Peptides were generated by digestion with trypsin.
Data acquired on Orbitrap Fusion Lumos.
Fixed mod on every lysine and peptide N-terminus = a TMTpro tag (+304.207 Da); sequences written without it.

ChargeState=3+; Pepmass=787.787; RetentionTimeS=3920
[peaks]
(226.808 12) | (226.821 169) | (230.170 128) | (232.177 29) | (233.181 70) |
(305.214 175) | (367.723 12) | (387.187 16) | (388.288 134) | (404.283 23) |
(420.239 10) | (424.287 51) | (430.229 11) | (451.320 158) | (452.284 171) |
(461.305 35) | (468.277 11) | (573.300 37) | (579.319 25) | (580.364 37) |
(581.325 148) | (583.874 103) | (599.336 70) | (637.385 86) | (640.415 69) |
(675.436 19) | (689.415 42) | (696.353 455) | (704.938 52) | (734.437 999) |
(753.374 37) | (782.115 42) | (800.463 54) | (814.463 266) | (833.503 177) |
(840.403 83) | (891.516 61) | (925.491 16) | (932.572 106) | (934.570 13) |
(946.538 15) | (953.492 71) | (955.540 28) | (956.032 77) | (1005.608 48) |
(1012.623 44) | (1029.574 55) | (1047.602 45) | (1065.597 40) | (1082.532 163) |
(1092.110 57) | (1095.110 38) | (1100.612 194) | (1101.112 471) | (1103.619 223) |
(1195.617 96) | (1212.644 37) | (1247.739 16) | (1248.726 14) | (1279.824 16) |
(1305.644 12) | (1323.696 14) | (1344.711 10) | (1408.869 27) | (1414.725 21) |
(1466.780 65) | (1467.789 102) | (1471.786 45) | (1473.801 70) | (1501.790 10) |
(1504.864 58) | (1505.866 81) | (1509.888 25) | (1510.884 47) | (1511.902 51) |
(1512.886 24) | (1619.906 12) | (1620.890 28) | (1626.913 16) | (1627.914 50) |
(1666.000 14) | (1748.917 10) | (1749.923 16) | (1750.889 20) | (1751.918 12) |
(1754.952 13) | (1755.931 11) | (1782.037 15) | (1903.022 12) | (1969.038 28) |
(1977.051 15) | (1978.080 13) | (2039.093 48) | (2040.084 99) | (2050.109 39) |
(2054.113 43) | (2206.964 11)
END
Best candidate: FEN[Deamidated]GSIEIKPGEK
ID confidence: 99%
Modifications: deamidation on N3
Chemical formula: C88[13C]21H176N18[15N]6O32
Intensity explained: 51%
Taxon: Bdellovibrio bacteriovorus
Precursor neutral mass: 2360.339 Da
Order not fixed by the main ion series: none
Ion assignments:
mz,ion
451.32,y1
580.36,y2
637.39,y3
734.44,y4
367.72,y4 2+
583.87,y5 2+
1279.82,y6
640.42,y6 2+
1408.87,y7
704.94,y7 2+
1666.00,y10
833.50,y10 2+
955.54,y12 2+
452.28,b1
581.33,b2
696.35,b3
753.37,b4
840.40,b5
953.49,b6
1082.53,b7
1195.62,b8
1627.91,b9
814.46,b9 2+
946.54,y12-H2O 2+
424.29,a1
925.49,a6
782.12,prec-NH3 3+
387.19,internal GSIE
675.44,internal EIK
305.21,tag ion